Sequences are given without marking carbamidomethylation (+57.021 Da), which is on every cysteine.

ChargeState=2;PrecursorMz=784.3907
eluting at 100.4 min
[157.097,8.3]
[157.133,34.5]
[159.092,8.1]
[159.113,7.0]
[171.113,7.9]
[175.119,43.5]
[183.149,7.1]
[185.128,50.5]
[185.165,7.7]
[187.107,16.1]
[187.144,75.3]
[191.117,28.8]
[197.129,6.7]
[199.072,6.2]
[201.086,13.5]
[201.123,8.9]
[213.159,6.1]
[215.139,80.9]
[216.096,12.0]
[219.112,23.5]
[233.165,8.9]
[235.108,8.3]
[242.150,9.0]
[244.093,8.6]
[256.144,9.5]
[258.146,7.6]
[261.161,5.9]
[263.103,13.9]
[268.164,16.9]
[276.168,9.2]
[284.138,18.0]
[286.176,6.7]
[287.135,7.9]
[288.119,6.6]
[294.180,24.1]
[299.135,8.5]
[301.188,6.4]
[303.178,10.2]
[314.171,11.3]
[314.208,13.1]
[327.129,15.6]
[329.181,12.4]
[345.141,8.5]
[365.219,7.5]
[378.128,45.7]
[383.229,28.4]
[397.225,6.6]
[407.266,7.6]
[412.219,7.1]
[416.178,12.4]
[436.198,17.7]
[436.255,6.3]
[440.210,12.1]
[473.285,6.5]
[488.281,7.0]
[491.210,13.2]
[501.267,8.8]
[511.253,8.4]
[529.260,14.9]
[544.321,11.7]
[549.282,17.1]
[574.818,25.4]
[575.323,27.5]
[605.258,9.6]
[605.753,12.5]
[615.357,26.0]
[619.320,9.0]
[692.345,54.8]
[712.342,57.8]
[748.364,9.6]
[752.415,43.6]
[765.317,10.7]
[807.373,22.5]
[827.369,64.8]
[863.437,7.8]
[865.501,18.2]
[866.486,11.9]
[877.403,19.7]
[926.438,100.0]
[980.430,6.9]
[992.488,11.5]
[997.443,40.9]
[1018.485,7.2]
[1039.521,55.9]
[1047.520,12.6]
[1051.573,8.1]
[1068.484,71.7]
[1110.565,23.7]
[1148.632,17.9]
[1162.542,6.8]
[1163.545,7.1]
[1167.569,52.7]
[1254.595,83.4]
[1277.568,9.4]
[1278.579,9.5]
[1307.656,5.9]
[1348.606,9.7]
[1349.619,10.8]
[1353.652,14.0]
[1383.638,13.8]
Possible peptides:
  LAESGAIVDYLCTR, 99%
Molecular formula: C67H110N18O23S
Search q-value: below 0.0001
From protein: glutathione transferase (SPO1257, Q5LU03)
Residues: 63-76
Taxon: Ruegeria pomeroyi
Neutral mass: 1566.767 Da
Order taken from the database: L1-A2
Fragment matches: y1 +R = 175.119, y2 +T = 276.168, y3 +C = 436.198, y4 +L = 549.282, y5 +Y = 712.342, y6 +D = 827.369, y7 +V = 926.438, y8 +I = 1039.521, y9 +A = 1110.565, y10 +G = 1167.569, y11 +S = 1254.595, y12 +E = 1383.638, b2 +LA = 185.128, b3 +E = 314.171, b6 +SGA = 529.260, b5-H2O = 440.210, b6-H2O = 511.253, a2 = 157.133, a3 = 286.176, a6 = 501.267, internal SGA = 216.096, internal GAI = 242.150, internal AES = 288.119, internal SGAI = 329.181, internal AESG = 345.141

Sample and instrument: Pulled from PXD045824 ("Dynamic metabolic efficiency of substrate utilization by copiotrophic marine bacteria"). The study covers Alteromonas macleodii and Ruegeria pomeroyi DSS-3. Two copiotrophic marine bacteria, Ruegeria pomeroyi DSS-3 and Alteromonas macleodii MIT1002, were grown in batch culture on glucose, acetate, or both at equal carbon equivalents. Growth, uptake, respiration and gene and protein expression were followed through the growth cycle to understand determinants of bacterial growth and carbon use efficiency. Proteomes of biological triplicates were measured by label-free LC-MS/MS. Sample details: strain: DSS-3; material: cells; medium: acetate. Digested with trypsin. Instrument = Orbitrap Fusion.